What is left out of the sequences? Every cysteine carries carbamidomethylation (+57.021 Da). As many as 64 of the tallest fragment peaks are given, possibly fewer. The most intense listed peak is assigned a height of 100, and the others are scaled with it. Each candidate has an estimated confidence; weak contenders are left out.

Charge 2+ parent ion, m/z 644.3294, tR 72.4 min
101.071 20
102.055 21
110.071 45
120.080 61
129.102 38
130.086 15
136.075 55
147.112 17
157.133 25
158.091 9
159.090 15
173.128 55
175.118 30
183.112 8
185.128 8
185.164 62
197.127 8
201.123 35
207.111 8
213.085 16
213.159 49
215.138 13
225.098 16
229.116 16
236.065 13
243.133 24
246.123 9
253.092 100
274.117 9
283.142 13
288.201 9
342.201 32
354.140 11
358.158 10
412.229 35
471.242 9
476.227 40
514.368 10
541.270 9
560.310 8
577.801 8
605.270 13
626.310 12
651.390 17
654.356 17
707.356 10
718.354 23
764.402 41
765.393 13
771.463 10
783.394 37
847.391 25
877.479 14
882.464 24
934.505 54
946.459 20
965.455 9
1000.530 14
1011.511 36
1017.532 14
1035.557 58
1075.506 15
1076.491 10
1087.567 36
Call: DHTGLGFSIAGGR [90%]
Calculated mass: 1286.6367 Da; Error: +5.8 ppm; Source protein: SCRIB (MEDL_5101, A0A8S3Q6B9); Taxon: Mytilus edulis; Observed mass: 1286.644 Da
Marked peaks: 175.118 [y1], 560.310 [y6], 764.402 [y8], 877.479 [y9], 934.505 [y10], 1035.557 [y11], 253.092 [b2], 354.140 [b3], 158.091 [y1-NH3], 577.801 [y12-H2O++], 225.098 [a2], 110.071 [imm H], 120.080 [imm F]

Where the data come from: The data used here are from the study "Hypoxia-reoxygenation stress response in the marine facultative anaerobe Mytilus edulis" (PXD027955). The sample was prepared from Mytilus edulis. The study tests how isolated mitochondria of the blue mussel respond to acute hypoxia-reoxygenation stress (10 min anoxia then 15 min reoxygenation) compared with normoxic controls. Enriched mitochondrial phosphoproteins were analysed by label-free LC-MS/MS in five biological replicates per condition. Cleavage enzyme: trypsin. Note that the instrument was Q Exactive.